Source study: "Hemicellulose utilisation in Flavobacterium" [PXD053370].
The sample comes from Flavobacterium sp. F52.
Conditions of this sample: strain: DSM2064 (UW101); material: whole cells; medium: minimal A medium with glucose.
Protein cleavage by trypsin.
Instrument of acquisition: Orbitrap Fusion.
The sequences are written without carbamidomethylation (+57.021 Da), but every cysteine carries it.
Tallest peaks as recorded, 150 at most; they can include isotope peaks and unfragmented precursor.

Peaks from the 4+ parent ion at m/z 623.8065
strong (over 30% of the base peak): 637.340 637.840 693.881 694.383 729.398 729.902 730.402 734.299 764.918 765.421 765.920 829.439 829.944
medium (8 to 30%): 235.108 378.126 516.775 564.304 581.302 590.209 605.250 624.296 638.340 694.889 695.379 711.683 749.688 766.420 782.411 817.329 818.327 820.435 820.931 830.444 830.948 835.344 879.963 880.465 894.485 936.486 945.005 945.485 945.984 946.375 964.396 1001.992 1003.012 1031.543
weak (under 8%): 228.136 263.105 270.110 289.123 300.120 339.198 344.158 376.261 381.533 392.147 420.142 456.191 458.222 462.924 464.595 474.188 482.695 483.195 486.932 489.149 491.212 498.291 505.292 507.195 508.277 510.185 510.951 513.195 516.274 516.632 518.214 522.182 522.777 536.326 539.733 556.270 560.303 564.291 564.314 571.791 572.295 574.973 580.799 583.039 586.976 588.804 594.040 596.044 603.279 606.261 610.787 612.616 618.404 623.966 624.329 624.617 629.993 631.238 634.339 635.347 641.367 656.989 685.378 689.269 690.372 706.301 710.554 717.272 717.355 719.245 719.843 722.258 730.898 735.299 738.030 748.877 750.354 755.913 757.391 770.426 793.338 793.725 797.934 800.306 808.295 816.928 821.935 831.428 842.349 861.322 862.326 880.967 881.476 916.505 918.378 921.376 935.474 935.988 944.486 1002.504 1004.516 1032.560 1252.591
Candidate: NIDFDETEAAILEHIFEETKK (confidence 0.99)
Mods: none | Elemental formula: C111H170N26O39 | Theoretical neutral mass: 2491.2118 Da | Backbone bonds with an ion: 15 of 20 | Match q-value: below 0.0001 | Residues the ladder does not order: N1-I2, I15-F16, E18-K21
Peak identities: y4 = 505.292 | y5 = 634.339 | y7 = 894.485 | y8 = 1031.543 | y8 2+ = 516.274 | y9 2+ = 580.799 | y10 2+ = 637.340 | y11 2+ = 693.881 | y11 3+ = 462.924 | y12 2+ = 729.398 | y13 2+ = 764.918 | y14 2+ = 829.439 | y15 2+ = 879.963 | y15 3+ = 586.976 | y16 2+ = 944.486 | y16 3+ = 629.993 | y17 2+ = 1001.992 | y18 3+ = 717.355 | b2 = 228.136 | b5 = 605.250 | b6 = 734.299 | b7 = 835.344 | b8 = 964.396 | y9-H2O 2+ = 571.791 | y11-NH3 2+ = 685.378 | y13-H2O 2+ = 755.913 | y14-H2O 2+ = 820.435 | y14-NH3 2+ = 820.931 | y16-H2O 2+ = 935.474 | b6-NH3 = 717.272 | b7-H2O = 817.329 | b7-NH3 = 818.327 | b8-H2O = 946.375 | a6 = 706.301 | internal-DFD = 378.126 | internal-IDFD = 491.212 | y9-H2O 2+ M+1 = 572.295 | y5 M+1 = 635.347 | y10 2+ M+1 = 637.840 | y10 2+ M+2 = 638.340 | y11 2+ M+1 = 694.383 | y11 2+ M+2 = 694.889 | y12 2+ M+1 = 729.902 | y12 2+ M+2 = 730.402 | y12 2+ M+3 = 730.898 | b6 M+1 = 735.299 | y13 2+ M+1 = 765.421 | y13 2+ M+2 = 765.920 | y13 2+ M+3 = 766.420 | y14 2+ M+1 = 829.944 | y14 2+ M+2 = 830.444 | y14 2+ M+3 = 830.948 | y15 2+ M+1 = 880.465 | y15 2+ M+2 = 880.967 | y15 2+ M+3 = 881.476